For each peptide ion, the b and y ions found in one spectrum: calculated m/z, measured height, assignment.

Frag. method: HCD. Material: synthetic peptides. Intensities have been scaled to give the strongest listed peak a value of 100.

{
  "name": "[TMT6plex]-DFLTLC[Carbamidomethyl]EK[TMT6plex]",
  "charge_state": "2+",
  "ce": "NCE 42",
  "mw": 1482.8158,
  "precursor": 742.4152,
  "peak_list": {"345.197": [100, "b1"], "376.276": [19, "y1"], "492.266": [15, "b2"], "505.318": [8, "y2"], "605.350": [7, "b3"], "665.349": [13, "y3"], "706.397": [7, "b4"], "778.433": [6, "y4"], "819.481": [3, "b5"], "879.481": [5, "y5"], "979.512": [1, "b6"], "992.565": [2, "y6"], "1139.633": [8, "y7"]}
}

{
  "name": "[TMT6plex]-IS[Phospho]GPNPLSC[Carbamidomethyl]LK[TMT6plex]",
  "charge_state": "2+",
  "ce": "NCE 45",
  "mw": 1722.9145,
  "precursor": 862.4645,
  "peak_list": {"343.254": [71, "b1"], "376.276": [100, "y1"], "489.360": [33, "y2"], "649.390": [37, "y3"], "736.422": [55, "y4"], "778.370": [5, "b5"], "849.507": [10, "y5"], "946.559": [52, "y6"], "1157.655": [4, "y8"], "1214.677": [4, "y9"]}
}

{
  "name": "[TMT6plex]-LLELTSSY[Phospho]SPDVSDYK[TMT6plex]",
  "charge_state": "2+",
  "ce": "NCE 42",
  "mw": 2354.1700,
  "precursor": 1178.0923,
  "peak_list": {"343.254": [100, "b1"], "376.276": [42, "y1"], "456.338": [51, "b2"], "539.339": [78, "y2"], "585.381": [94, "b3"], "654.366": [10, "y3"], "698.465": [25, "b4"], "741.398": [17, "y4"], "799.513": [12, "b5"], "840.466": [15, "y5"], "886.545": [5, "b6"], "973.577": [4, "b7"], "1052.546": [11, "y7"], "1139.578": [4, "y8"], "1303.638": [1, "b9"]}
}

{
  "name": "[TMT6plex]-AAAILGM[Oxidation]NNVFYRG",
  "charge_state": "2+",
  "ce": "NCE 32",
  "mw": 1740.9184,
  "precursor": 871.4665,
  "peak_list": {"232.140": [8, "y2"], "301.207": [73, "b1"], "372.244": [69, "b2"], "395.204": [12, "y3"], "443.282": [94, "b3"], "542.272": [14, "y4"], "556.366": [100, "b4"], "641.341": [4, "y5"], "669.450": [59, "b5"], "726.471": [16, "b6"], "869.426": [6, "y7"], "873.507": [12, "b7"], "1073.483": [6, "y9"], "1186.567": [6, "y10"]}
}

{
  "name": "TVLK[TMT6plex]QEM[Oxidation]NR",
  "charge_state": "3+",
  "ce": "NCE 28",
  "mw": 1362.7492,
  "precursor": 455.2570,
  "peak_list": {"175.119": [2, "y1"], "201.123": [28, "b2"], "314.207": [3, "b3"], "336.236": [4, "b4²⁺"], "347.153": [2, "y5²⁺"], "400.266": [1, "b5²⁺"], "436.197": [7, "y3"], "525.782": [43, "y6²⁺"], "565.240": [9, "y4"], "582.324": [100, "y7²⁺"], "631.858": [4, "y8²⁺"], "671.465": [1, "b4"], "693.298": [15, "y5"]}
}